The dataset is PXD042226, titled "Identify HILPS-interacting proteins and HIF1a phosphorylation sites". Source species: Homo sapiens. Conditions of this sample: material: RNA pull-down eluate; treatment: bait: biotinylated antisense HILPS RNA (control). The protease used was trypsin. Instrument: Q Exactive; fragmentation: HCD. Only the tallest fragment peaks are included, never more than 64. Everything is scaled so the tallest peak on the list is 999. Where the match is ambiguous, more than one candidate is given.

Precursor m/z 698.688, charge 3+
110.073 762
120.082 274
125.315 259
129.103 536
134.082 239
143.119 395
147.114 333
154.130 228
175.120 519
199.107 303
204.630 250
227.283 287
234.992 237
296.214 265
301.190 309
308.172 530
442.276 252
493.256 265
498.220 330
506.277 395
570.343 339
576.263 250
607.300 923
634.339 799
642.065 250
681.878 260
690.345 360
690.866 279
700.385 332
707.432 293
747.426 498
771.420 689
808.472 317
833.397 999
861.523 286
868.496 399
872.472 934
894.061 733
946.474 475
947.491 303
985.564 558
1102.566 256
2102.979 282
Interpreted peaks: 833.40 b7; 607.30 b5; 634.34 y5; 110.07 Imm-H; 308.17 b2; 175.12 y1; 747.43 y6; 946.47 b8; 143.12 a1; 506.28 y4; 570.34 y5-CH4SO; 493.26 b4
Candidate: [Carbamidomethyl]-IHNANPELTDGQIQAM[Oxidation]LR
Match probability: 0.35
Next best: IH[Carbamidomethyl]NANPELTDGQIQAM[Oxidation]LR 0.35
Precursor neutral mass: 2093.042 Da